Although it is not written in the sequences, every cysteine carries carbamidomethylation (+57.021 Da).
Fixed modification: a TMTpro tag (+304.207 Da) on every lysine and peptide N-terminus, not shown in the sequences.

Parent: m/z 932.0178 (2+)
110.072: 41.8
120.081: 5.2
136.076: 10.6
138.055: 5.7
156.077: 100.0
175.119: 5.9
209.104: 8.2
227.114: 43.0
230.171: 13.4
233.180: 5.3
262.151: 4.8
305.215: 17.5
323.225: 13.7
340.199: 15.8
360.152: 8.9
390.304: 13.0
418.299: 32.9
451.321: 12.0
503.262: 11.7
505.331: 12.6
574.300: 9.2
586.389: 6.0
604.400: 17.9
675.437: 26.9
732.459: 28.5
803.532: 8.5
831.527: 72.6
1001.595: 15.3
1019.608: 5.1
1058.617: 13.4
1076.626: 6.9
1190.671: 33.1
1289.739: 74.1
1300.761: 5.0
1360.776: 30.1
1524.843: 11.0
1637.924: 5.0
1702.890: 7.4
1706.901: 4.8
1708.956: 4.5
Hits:
1. ISVAGVTSGNVAYLAH - 0.99
Elemental formula: C77[13C]7H136N20[15N]2O25; Precursor error: -0.6 ppm; Intensity explained: 87%; Measured neutral mass: 1862.021 Da; Specificity: one end was not made by the enzyme
Annotation:
Imm-H	110.072
Imm-Y	136.076
y(1)	156.077
y(2)-H2O	209.104
y(2)	227.114
whole tag	305.215
y(3)	340.199
int TSGN	360.152
a(1)	390.304
b(1)	418.299
y(4)	503.262
b(2)	505.331
y(5)	574.300
b(3)-H2O	586.389
b(3)	604.400
b(4)	675.437
b(5)	732.459
a(6)	803.532
b(6)	831.527
b(8)-H2O	1001.595
b(8)	1019.608
b(9)-H2O	1058.617
b(9)	1076.626
b(10)	1190.671
b(11)	1289.739
b(12)	1360.776

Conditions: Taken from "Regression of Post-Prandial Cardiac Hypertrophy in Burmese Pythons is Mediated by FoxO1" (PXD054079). Origin (species): Python bivittatus. Conditions of this sample: material: heart ventricle tissue; mixed: pooled feeding timepoints (TMT multiplex). Peptides were produced with trypsin as the protease. Mass spectrometer: Q Exactive HF-X. The peak lists were processed by MaxQuant, which moves fragments of known charge to their 1+ m/z.